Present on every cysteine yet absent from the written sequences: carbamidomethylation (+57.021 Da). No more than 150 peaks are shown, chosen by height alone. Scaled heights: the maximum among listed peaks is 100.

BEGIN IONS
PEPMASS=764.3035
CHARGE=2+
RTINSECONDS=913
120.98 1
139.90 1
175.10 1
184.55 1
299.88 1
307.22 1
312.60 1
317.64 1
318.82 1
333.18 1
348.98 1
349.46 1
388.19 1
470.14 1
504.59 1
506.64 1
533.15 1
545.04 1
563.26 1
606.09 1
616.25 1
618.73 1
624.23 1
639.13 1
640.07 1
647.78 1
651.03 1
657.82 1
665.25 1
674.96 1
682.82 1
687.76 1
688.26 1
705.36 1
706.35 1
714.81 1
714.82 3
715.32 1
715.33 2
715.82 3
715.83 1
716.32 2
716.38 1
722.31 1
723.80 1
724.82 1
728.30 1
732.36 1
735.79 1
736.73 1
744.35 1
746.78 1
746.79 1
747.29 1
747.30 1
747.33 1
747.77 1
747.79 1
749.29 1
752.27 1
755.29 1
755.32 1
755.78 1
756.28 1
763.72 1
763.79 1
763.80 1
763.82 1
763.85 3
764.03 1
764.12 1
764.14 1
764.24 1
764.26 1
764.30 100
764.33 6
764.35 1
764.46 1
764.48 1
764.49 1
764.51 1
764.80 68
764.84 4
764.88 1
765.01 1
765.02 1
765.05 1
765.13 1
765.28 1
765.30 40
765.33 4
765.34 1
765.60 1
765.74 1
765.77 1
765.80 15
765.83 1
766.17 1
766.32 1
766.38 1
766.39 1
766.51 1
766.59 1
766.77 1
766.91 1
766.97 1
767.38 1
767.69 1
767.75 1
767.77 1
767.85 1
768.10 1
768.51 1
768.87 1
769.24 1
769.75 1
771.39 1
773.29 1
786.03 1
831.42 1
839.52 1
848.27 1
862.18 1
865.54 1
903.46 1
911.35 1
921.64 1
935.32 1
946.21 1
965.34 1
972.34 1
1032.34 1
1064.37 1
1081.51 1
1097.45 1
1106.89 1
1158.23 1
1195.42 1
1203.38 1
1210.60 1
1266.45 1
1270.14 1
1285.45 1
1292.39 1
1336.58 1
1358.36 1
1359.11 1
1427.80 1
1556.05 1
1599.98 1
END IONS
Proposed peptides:
1. YQRDY[+79.9663]EEMASR (90%)
Mods: phosphorylation on Y5 | Chemical formula: C60H91N18O25PS | Error: +4.1 ppm | Share of listed intensity explained: 33% | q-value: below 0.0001 | Protein's organism: Homo sapiens | Observed mass: 1526.592 Da
Annotation:
mz,ion
333.18,y3
722.31,y6
965.34,y7
618.73,y9^2+
563.26,b4
935.32,b6
1064.37,b7
1195.42,b8
1266.45,b9
755.29,p-H2O^2+
755.78,p-NH3^2+
764.30,p^2+
756.28,p-NH3^2+ isotope

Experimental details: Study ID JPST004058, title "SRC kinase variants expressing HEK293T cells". The specimen is from Homo sapiens. Sample conditions: strain: HEK293T; material: cell lysate; extract: TiO2 phosphopeptide enrichment. For digestion, trypsin was used.